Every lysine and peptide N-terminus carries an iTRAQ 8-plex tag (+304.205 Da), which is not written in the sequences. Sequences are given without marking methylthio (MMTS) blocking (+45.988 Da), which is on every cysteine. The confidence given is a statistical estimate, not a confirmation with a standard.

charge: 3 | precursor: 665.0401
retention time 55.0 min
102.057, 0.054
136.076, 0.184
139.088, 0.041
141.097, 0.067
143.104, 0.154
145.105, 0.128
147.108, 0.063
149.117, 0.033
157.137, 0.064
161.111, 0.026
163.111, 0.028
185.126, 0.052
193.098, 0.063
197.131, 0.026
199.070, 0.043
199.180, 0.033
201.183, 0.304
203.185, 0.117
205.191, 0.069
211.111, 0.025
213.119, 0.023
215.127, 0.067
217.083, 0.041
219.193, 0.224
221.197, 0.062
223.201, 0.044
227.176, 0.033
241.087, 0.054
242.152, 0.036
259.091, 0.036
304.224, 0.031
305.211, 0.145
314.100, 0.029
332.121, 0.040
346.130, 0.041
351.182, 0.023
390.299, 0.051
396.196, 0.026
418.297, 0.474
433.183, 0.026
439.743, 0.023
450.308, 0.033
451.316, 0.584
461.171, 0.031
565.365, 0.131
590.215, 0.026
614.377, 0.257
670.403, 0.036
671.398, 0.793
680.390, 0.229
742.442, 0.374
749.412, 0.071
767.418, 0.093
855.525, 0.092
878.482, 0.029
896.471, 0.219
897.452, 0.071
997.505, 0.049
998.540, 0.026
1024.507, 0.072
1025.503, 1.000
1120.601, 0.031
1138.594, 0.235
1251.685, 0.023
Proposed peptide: IFDSEEILAGYK
How sure: 0.99
Mods: only the fixed ones | Calculated monoisotopic mass: 1992.1029 Da | Share of listed intensity explained: 68% | Cleavages seen: 11 of 11 | From protein: Asparagine--tRNA ligase, cytoplasmic (NARS1, O43776) | Residues: 479-490 | Neutral mass: 1992.098 Da | Residues the ladder does not order: none
Labelled peaks: 136.076 (immonium Y), 199.070 (SE-H2O internal), 199.180 (IL-CO internal), 217.083 (SE internal), 227.176 (IL internal), 242.152 (LAG internal), 259.091 (EE internal), 305.211 (intact tag), 390.299 (a1+), 418.297 (b1+), 451.316 (y1+), 565.365 (b2+), 614.377 (y2+), 671.398 (y3+), 680.390 (b3+), 742.442 (y4+), 749.412 (b4-H2O+), 767.418 (b4+), 855.525 (y5+), 896.471 (b5+), 1025.503 (b6+), 1120.601 (b7-H2O+), 1138.594 (b7+), 1251.685 (b8+)

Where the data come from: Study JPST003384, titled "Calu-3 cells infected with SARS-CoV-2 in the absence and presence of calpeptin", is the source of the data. Sample species: Homo sapiens. Experimental condition: strain: Calu-3; material: cells. Enzyme: trypsin. The mass spectrometer was TripleTOF 5600.